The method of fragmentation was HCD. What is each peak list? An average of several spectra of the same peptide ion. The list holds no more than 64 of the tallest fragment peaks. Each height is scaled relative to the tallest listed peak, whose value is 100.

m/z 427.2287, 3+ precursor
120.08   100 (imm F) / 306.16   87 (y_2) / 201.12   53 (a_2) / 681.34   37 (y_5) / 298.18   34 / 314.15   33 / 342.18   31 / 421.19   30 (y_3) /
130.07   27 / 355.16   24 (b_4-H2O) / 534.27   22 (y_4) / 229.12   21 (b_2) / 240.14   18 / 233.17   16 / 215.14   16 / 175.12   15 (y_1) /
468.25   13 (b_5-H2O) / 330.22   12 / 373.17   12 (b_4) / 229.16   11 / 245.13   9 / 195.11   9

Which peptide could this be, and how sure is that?
DLGSLIFIDMR
Certainty: 0.99

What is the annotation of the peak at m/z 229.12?
Peak m/z 229.12 -> b_2: the first 2 residues (DL), charge 1+.

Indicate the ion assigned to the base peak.
What appears at m/z 120.08 is imm F, namely the immonium ion of phenylalanine.